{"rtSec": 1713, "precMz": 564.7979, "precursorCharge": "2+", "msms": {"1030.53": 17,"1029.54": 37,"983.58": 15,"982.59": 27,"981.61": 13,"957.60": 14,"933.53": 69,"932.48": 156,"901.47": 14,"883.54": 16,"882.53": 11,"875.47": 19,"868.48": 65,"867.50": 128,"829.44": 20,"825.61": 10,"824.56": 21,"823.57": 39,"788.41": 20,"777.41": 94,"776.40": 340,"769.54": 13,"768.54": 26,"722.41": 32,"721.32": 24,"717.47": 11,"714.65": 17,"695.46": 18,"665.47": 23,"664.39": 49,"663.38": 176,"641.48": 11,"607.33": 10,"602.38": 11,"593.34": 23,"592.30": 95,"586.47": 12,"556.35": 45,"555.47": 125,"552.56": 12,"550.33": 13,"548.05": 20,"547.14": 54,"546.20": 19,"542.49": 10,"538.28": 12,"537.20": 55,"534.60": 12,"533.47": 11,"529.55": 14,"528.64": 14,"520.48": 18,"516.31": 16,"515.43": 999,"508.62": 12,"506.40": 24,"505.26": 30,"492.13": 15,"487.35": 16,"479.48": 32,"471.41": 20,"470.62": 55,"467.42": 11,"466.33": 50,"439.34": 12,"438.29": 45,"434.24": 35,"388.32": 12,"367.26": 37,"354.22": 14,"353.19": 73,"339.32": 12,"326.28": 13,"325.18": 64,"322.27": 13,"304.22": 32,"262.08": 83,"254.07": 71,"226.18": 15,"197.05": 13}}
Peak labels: [(262.08, "y2"), (434.24, "y4"), (505.26, "y5"), (592.30, "y6"), (663.38, "y7"), (776.40, "y8"), (932.48, "y10"), (1029.54, "y11"), (515.43, "y11^2"), (254.07, "b3"), (353.19, "b4"), (466.33, "b5"), (867.50, "b10"), (982.59, "b11"), (325.18, "a4"), (555.47, "precursor-H2O^2"), (354.22, "b4 isotope"), (467.42, "b5 isotope"), (593.34, "y6 isotope"), (664.39, "y7 isotope"), (777.41, "y8 isotope"), (868.48, "b10 isotope"), (933.53, "y10 isotope"), (983.58, "b11 isotope"), (1030.53, "y11 isotope")]
What it could be:
#1 VPGVLASAGDDK 0.99
Modified residues: none | Formula: C48H81N13O18 | Monoisotopic mass: 1127.5823 Da | Precursor error: -0.9 ppm | Backbone bonds with an ion: 10 of 11 | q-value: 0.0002 | Neutral mass: 1127.581 Da

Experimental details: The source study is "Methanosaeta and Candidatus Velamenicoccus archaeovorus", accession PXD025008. Sample details: run type: fraction series; organism: Methanosaeta and Candidatus Velamenicoccus archaeovorus (enrichment culture); material: cells; medium: methanogenic medium with limonene as carbon source; extract: 10 000 S pellet (10kS cells); fraction: gel slice 01. Digestion: trypsin. Fragmentation: CID; instrument: LTQ Orbitrap Velos. The fragment scans are low resolution (about ±0.5 m/z).